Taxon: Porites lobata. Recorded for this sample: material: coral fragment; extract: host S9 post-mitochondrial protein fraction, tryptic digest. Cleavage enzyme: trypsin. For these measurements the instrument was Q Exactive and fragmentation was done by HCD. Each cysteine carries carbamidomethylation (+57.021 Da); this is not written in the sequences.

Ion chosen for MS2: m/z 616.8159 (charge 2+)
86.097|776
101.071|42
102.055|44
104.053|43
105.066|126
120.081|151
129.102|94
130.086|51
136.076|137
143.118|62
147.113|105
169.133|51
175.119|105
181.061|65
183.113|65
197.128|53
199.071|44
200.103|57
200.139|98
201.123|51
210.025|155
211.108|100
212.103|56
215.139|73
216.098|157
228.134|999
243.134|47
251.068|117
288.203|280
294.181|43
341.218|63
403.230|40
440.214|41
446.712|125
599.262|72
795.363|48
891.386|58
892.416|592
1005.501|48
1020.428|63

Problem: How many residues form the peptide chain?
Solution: 10 amino acid residues.

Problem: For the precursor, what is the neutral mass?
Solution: 1231.617 Da. Working: subtract the proton mass 1.00728 from the m/z, then multiply by 2.

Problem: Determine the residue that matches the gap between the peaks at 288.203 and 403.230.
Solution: The difference is 115.027, which corresponds to aspartate (D), residue mass 115.027.

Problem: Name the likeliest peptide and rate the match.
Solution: {"INIPNYDDIR": 0.99}

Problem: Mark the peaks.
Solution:
  175.119 y1
  288.203 y2
  403.230 y3
  795.363 y6
  892.416 y7
  446.712 y7^2
  1005.501 y8
  228.134 b2
  341.218 b3
  211.108 b2-NH3
  200.139 a2
  212.103 PN internal
  86.097 immonium L/I
  136.076 immonium Y

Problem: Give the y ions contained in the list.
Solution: y1, y2, y3, y6, y7 and y8.

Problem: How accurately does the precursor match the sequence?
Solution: m/z calculated: 616.8171. Resulting error: -2.0 ppm.

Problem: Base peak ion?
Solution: That peak, m/z 228.134, is b2: the first 2 residues (IN), charge 1+.